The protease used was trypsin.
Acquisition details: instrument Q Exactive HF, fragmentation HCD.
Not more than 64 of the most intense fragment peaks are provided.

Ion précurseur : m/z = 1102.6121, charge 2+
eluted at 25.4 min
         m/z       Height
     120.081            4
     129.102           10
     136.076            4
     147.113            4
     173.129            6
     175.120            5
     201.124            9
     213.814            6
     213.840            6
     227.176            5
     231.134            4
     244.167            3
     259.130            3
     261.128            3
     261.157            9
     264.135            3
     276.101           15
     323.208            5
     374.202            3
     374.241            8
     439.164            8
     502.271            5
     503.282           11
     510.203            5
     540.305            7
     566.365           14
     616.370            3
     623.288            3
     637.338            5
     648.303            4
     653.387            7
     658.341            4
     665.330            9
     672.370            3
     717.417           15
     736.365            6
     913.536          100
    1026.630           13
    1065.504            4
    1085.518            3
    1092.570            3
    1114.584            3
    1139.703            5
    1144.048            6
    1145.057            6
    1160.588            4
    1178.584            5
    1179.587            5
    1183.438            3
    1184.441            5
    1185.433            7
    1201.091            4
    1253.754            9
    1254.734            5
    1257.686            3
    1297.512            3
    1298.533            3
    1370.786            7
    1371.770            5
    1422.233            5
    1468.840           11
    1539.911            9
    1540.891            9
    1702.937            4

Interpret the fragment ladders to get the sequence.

The precursor has m/z 1102.6121 and charge 2+, which gives a neutral mass of 2203.210 Da.

y ions read from the C-terminal end; the starting point is water plus a proton (19.018):
y1 147.113: +128.095 = K
y ion 261.157: +114.044 = tentatively N, or G + G
y ion 374.241: +113.084 = L/I
y ion 503.282: +129.041 = E
y ion 616.370: +113.088 = L/I
y ion 717.417: +101.047 = T
y ion 913.536: +196.119 = maybe P + V; order not shown
y ion 1026.630: +113.094 = L/I
y ion 1139.703: +113.073 = L/I
y ion 1253.754: +114.051 = N
y ion 1468.840: +215.086 = maybe N + T, or Q + S; order not shown
y ion 1702.937: +234.097 = maybe A + Y, or F + S, or H + P; order not shown
MH+ exceeds the last y ion by 501.28, corresponding to residues left unassigned

From a start of one proton (1.007), the b ions read from the N-terminal end:
b2 227.176: +226.169 = tentatively L/I + L/I
b4 502.271: +275.095 = maybe M(+15.99) + Q; order not shown
b5 665.330: +163.059 = Y
b6 736.365: +71.035 = A
b ion 1065.504: +329.139 = residues left unassigned
b ion 1178.584: +113.080 = L/I

These steps get as far as (226.169 Da)(275.095 Da)YA(215.086 Da)NLL(196.119 Da)TLEL(114.044 Da)K, leaving the gaps open. Leu and Ile weigh the same, so both are written L.

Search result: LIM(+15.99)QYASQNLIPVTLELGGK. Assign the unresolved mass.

LI accounts for the 226.169 gap (calc. 226.168).
M(+15.99)Q accounts for the 275.095 gap (calc. 275.094).
SQ accounts for the 215.086 gap (calc. 215.091).
PV accounts for the 196.119 gap (calc. 196.121).
GG accounts for the 114.044 gap (calc. 114.043).
Its calculated mass is 2203.192 Da, and the precursor gives 2203.210.

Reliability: fairly confident
Fragment matches: y1-H2O 129.102, immonium Y 136.076, y1 147.113, internal VT-CO 173.129, internal VT 201.124, b2 227.176, internal IM(+15.99) 261.128, y3 261.157, internal M(+15.99)Q 276.101, y4 374.241, internal M(+15.99)QY 439.164, b4 502.271, y5 503.282, internal M(+15.99)QYA 510.203, internal PVTLE 540.305, y6 616.370, a5 637.338, b5-NH3 648.303, internal PVTLEL 653.387, b5 665.330, b6-CH4SO 672.370, y7 717.417, b6 736.365, y9 913.536, y10 1026.630, b9 1065.504, b10-CH4SO 1114.584, y11 1139.703, b10-H2O 1160.588, b10 1178.584, b10 iso1 1179.587, y12 1253.754, y14 1468.840, y16 1702.937